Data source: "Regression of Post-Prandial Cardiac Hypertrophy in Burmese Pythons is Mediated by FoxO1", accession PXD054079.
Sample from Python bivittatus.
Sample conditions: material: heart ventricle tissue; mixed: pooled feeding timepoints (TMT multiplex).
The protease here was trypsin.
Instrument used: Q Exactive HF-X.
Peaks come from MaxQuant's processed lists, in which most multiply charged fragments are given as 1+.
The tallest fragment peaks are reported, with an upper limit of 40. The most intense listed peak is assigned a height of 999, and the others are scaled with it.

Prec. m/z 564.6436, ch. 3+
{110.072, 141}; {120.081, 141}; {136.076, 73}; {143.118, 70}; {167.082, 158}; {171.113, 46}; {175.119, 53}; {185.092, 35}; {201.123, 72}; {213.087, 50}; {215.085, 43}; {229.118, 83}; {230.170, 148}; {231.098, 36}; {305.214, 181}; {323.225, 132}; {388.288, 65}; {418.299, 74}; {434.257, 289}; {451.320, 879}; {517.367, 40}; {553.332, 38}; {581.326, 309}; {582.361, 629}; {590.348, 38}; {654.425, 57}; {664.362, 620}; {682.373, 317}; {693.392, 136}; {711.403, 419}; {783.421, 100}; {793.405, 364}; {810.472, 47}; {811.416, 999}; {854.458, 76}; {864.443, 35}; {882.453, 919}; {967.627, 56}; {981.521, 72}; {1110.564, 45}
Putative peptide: [+304.2071]-EFTEAVEMK[+304.2071], 99%
Modifications: a TMTpro tag on the N-terminus and a TMTpro tag on K9
Formula: C63[13C]14H124N12[15N]4O23S
Precursor mass error: -0.4 ppm
Explained intensity: 86%
Backbone bonds with an ion: 8 of 8
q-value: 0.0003
Source protein: Prohibitin (PHB, A0A9F2Q4K0)
Protein positions: 178-186
Measured neutral mass: 1690.909 Da
Order taken from the database: none
Fragment assignments: [(120.08, "imm. F"), (143.12, "int AV-CO"), (171.11, "int AV"), (201.12, "int VE-CO"), (213.09, "int TE-H2O"), (229.12, "int VE"), (231.10, "int TE"), (305.21, "tag ion"), (434.26, "b1"), (451.32, "y1"), (553.33, "a2"), (581.33, "b2"), (582.36, "y2"), (664.36, "b3-H2O"), (682.37, "b3"), (693.39, "y3-H2O"), (711.40, "y3"), (783.42, "a4"), (793.41, "b4-H2O"), (810.47, "y4"), (811.42, "b4"), (854.46, "a5"), (864.44, "b5-H2O"), (882.45, "b5"), (981.52, "b6"), (1110.56, "b7")]